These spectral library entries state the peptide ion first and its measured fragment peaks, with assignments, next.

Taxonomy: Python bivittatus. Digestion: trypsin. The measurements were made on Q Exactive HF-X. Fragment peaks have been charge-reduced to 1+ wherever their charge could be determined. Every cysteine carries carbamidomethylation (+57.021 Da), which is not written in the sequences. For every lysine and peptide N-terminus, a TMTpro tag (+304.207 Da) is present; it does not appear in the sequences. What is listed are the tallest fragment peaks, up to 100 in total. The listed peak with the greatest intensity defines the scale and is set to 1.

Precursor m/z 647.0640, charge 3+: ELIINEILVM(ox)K
110.072: 0.12
120.081: 0.12
136.076: 0.07
139.507: 0.02
140.890: 0.02
147.059: 0.02
166.086: 0.03
172.075: 0.02
172.130: 0.02
175.119: 0.05
183.149: 0.03
185.056: 0.03
185.165: 0.08
196.945: 0.02
197.997: 0.02
199.181: 0.03 (internal LI-CO)
216.098: 0.04 (internal NE-CO)
226.082: 0.10 (internal NE-H2O)
227.176: 0.03 (internal LI)
228.134: 0.16 (internal IN)
230.170: 0.04
232.177: 0.02
233.180: 0.05
243.134: 0.03 (internal EI)
244.093: 0.23 (internal NE)
245.128: 0.02
247.111: 0.02 (internal VM(ox))
249.890: 0.02
267.682: 0.05 (y2-CH4SO++)
288.203: 0.06
291.168: 0.02 (y2-NH3++)
299.682: 0.08 (y2++)
305.214: 0.13 (cleaved tag)
312.155: 0.03
317.216: 0.05 (y3-CH4SO++)
323.225: 0.08
330.716: 0.03
340.150: 0.02
349.215: 0.06 (y3++)
357.177: 0.13 (internal INE)
376.251: 0.02
378.274: 0.02
388.288: 0.09
404.282: 0.03
405.314: 0.02
406.261: 0.02 (a1)
407.229: 0.02
418.299: 0.03
434.257: 0.12 (b1)
444.280: 0.06
450.320: 0.02
451.320: 0.53 (y1)
462.302: 0.02 (y5++)
471.907: 0.02
472.993: 0.02
500.287: 0.03
503.314: 0.03
508.340: 0.02
533.356: 0.02
534.286: 0.09
534.357: 0.36 (y2-CH4SO)
534.385: 0.03
542.837: 0.02
547.341: 0.34 (b2)
564.403: 0.02
567.307: 0.02
579.310: 0.02
581.326: 0.05 (y2-NH3)
598.355: 0.35 (y2)
598.391: 0.02
619.374: 0.03
632.431: 0.05 (a3)
633.426: 0.28 (y3-CH4SO)
659.422: 0.04
660.425: 1.00 (b3)
676.118: 0.02
681.472: 0.02
682.403: 0.02
694.409: 0.04
697.424: 0.21 (y3)
732.467: 0.02
746.509: 0.25 (y4-CH4SO)
773.509: 0.66 (b4)
808.451: 0.08
810.508: 0.14 (y4)
848.383: 0.02
887.552: 0.26 (b5)
988.596: 0.07 (a6)
1016.594: 0.94 (b6)
1129.681: 0.13 (b7)
1132.655: 0.02
1292.795: 0.12
Estimated confidence: 99%

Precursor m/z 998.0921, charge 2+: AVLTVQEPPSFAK
110.072: 0.03
120.081: 0.01 (immonium F)
136.076: 0.02
138.055: 0.02
173.150: 0.01
175.119: 0.02
198.076: 0.02
230.170: 0.10
232.177: 0.01
233.180: 0.06
258.109: 0.01 (internal QE)
282.145: 0.01 (internal PPS)
305.214: 0.11 (cleaved tag)
323.225: 0.06
348.256: 0.06 (a1)
376.251: 0.31 (b1)
388.288: 0.04
418.298: 0.02
429.214: 0.01 (internal PPSF)
447.325: 0.04 (a2)
451.320: 0.24 (y1)
472.254: 0.01
475.320: 0.30 (b2)
500.250: 0.03 (internal PPSFA)
522.357: 0.12 (y2)
560.410: 0.02 (a3)
588.404: 0.27 (b3)
645.425: 0.04
646.356: 0.02
661.456: 0.01 (a4)
669.425: 0.06 (y3)
671.442: 0.08 (b4-H2O)
689.451: 0.26 (b4)
721.402: 0.03
744.493: 0.01
756.458: 0.06 (y4)
760.525: 0.03 (a5)
770.509: 0.12 (b5-H2O)
788.520: 0.14 (b5)
789.431: 0.02
790.430: 0.03
793.438: 0.04
795.443: 0.06
805.547: 0.03
853.511: 0.16 (y5)
888.584: 0.02 (a6)
916.578: 0.19 (b6)
932.552: 0.02 (y6-H2O)
949.559: 0.01
950.563: 1.00 (y6)
958.013: 0.01
966.529: 0.04
1001.628: 0.02
1017.625: 0.04 (a7)
1045.621: 0.31 (b7)
1061.596: 0.07 (y7-H2O)
1079.606: 0.06 (y7)
1142.671: 0.02 (b8)
1189.653: 0.01 (y8-H2O)
1190.640: 0.04 (y8-NH3)
1207.663: 0.05 (y8)
1306.734: 0.04 (y9)
1407.783: 0.04 (y10)
1520.862: 0.03 (y11)
1619.928: 0.01 (y12)
1834.038: 0.08
1839.054: 0.09
1977.153: 0.03
1995.176: 0.20 (p)
Estimated confidence: 99%